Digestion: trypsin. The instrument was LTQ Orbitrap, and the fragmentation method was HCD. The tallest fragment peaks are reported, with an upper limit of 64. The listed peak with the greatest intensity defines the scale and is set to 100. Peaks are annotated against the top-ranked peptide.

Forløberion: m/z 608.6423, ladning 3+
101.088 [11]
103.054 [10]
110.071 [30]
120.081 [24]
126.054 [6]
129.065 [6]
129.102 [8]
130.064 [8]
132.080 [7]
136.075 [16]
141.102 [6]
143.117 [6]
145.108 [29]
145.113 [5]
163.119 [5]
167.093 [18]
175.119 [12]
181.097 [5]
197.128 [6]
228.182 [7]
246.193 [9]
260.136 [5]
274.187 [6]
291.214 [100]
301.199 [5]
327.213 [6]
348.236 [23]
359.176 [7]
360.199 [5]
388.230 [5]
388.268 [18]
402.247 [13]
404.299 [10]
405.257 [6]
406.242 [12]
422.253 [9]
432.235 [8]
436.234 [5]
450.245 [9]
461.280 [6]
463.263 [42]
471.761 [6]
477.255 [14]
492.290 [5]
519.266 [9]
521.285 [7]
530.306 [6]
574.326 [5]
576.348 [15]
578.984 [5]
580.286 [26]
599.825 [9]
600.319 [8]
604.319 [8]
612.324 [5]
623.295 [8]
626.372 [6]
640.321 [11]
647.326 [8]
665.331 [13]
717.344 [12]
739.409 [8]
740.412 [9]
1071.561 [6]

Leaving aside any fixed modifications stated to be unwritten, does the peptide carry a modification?
Affirmative: an iTRAQ 4-plex tag on the N-terminus, propionamide on C11 and an iTRAQ 4-plex tag on K13.

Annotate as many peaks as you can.
immonium H at 110.071 | immonium F at 120.081 | intact tag at 145.108 | y1-NH3 at 274.187 | y1 at 291.214 | y4++ at 359.176 | y2-H2O at 388.230 | y2 at 406.242 | a3 at 422.253 | b3-H2O at 432.235 | b3 at 450.245 | b4-H2O at 519.266 | y3 at 580.286 | b5-H2O at 647.326 | b5 at 665.331 | y4 at 717.344

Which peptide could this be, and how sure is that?
(itraq4)-GTFSQLSELHC(pam)DK(itraq4) (confidence 90%)

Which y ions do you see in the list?
y1, y2, y3 and y4.